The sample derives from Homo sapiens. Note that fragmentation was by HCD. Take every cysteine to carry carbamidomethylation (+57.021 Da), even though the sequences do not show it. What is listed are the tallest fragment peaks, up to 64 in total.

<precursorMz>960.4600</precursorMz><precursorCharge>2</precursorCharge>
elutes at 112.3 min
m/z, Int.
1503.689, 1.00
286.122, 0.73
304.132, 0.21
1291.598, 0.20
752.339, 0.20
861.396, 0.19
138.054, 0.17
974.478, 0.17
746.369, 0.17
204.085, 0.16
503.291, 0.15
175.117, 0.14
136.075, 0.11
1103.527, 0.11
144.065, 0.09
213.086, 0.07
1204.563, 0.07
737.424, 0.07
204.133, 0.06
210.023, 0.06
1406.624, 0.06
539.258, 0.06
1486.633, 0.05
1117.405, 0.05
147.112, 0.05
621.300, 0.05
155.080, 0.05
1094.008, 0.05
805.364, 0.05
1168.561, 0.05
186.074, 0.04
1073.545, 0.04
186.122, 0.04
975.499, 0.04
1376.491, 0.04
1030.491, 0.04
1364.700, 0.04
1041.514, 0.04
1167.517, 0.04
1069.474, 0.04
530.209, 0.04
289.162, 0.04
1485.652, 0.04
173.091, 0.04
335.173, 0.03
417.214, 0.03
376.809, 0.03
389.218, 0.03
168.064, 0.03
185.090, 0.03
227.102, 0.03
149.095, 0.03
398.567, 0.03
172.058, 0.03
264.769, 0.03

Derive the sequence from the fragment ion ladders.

The precursor has m/z 960.4600 and charge 2+, which gives a neutral mass of 1918.905 Da.

y ions, from the C-terminus, starting at water plus a proton (19.018):
y1 175.117: +156.099 = R
y2 289.162: +114.045 = N
y4 503.291: +214.129 = possibly L/I + T (order not shown)
y6 746.369: +243.078 = possibly D + Q, or E + N (order not shown)
y7 861.396: +115.027 = D
y8 974.478: +113.082 = L/I
y9 1103.527: +129.049 = E
y10 1204.563: +101.036 = T
y11 1291.598: +87.035 = S
y12 1406.624: +115.026 = D
y13 1503.689: +97.065 = P
Beyond the last y ion, up to the whole peptide (MH+): 416.22 = residues not identified by this step

Here is the b series, read from the N-terminus and starting from a proton (1.007):
b2 173.091: +172.084 = possibly A + T (order not shown)
b3 304.132: +131.041 = M
b4 417.214: +113.082 = L/I

From these steps alone: [172.084]MLPDSTELD[243.078][214.129]NR. L = Leu or Ile.

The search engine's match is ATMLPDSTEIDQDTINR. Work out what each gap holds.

The gap of 172.084 is AT, calculated 172.085.
The gap of 243.078 is QD, calculated 243.086.
The gap of 214.129 is TI, calculated 214.132.
Calculated mass 1918.894 Da; observed 1918.905 Da.

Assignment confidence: high, 90%
Peak annotations:
| m/z | ion |
|---|---|
| 155.080 | b2-H2O+ |
| 173.091 | b2+ |
| 175.117 | y1+ |
| 185.090 | internal PD-CO |
| 213.086 | internal PD |
| 286.122 | b3-H2O+ |
| 289.162 | y2+ |
| 304.132 | b3+ |
| 389.218 | a4+ |
| 417.214 | b4+ |
| 503.291 | y4+ |
| 746.369 | y6+ |
| 752.339 | y13++ |
| 861.396 | y7+ |
| 974.478 | y8+ |
| 1103.527 | y9+ |
| 1204.563 | y10+ |
| 1291.598 | y11+ |
| 1406.624 | y12+ |
| 1485.652 | y13-H2O+ |
| 1486.633 | y13-NH3+ |
| 1503.689 | y13+ |